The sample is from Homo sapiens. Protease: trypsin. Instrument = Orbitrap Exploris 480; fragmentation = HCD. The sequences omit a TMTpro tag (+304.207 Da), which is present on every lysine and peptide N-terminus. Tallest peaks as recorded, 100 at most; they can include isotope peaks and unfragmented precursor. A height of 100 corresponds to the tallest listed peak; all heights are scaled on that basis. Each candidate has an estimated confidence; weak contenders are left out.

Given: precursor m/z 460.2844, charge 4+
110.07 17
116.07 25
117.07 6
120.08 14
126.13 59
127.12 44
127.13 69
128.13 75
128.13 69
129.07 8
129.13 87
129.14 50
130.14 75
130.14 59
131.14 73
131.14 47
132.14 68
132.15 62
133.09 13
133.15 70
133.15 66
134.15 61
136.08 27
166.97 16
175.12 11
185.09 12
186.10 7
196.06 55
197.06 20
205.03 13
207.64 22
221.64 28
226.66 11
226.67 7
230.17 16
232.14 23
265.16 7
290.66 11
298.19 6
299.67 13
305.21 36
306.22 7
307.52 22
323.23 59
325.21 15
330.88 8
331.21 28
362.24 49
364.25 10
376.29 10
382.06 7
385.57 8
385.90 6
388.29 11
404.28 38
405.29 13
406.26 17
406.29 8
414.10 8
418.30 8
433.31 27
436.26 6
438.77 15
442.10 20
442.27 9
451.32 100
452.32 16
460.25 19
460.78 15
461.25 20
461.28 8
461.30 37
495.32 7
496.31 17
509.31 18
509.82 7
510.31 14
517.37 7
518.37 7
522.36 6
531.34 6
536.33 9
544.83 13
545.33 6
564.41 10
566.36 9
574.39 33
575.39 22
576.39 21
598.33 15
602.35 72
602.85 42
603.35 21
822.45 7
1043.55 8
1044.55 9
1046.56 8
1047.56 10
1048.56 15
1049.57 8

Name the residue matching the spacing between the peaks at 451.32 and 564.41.
The residue mass of leucine or isoleucine (L/I) is 113.08, which matches the gap of 113.09.

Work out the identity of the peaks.
mz,ion
451.32,y1 +K
564.41,y2 +L
404.28,b1 +V
509.31,b6++
544.83,b7++ +A
602.35,b8++ +D
433.31,y1-H2O
376.29,a1
305.21,cleaved tag
126.13,reporter
127.12,reporter
127.13,reporter
128.13,reporter
128.13,reporter
129.13,reporter
129.14,reporter
130.14,reporter
130.14,reporter
131.14,reporter
131.14,reporter
132.14,reporter
132.15,reporter
133.15,reporter
133.15,reporter
134.15,reporter
306.22,cleaved tag M+1
405.29,b1 M+1
406.29,b1 M+2
452.32,y1 M+1
509.82,b6++ M+1
545.33,b7++ M+1
602.85,b8++ M+1
603.35,b8++ M+2

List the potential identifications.
VRMNVLADALK (confidence 0.99)